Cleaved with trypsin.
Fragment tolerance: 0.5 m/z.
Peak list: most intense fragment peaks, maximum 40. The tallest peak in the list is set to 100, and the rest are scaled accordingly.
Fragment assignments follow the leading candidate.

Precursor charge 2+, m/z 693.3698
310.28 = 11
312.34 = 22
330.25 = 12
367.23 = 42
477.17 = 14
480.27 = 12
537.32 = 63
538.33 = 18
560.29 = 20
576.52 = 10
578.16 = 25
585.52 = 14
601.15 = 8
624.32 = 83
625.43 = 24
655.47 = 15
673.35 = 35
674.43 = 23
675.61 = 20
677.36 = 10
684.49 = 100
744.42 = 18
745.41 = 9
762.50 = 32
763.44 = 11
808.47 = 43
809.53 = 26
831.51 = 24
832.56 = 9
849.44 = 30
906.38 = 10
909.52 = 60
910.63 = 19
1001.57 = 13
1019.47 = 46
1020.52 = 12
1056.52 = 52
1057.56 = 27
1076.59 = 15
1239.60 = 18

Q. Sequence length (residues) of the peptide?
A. Length: 13 residues.

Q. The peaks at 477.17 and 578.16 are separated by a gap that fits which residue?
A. The gap amounts to 100.99; the matching residue is threonine (T) at residue mass 101.05.

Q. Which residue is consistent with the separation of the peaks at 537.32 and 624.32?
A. The observed gap, 87.00, agrees with the residue mass of serine (S), 87.03.

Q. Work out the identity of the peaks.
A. y_2 +YK 310.28; y_3 +G 367.23; y_4 +L 480.27; y_5 +G 537.32; y_6 +S 624.32; y_8 +LA 808.47; y_9 +T 909.52; y_10 +F 1056.52; y_11²⁺ +I 585.52; b_3 +DTI 330.25; b_4 +F 477.17; b_5 +T 578.16; b_7 +LA 762.50; b_8 +S 849.44; b_9 +G 906.38; b_10 +L 1019.47; b_11 +G 1076.59; b_12 +Y 1239.60; y_7-H2O 677.36; y_11-H2O²⁺ 576.52; b_5-H2O 560.29; b_6-H2O 673.35; b_7-H2O 744.42; b_8-H2O 831.51; b_10-H2O 1001.57; precursor-H2O²⁺ 684.49; y_5 iso1 538.33; y_6 iso1 625.43; b_7-H2O iso1 745.41; b_7 iso1 763.44; y_8 iso1 809.53; b_8-H2O iso1 832.56; y_9 iso1 910.63; b_10 iso1 1020.52; y_10 iso1 1057.56

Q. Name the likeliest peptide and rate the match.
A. DTIFTLASGLGYK - high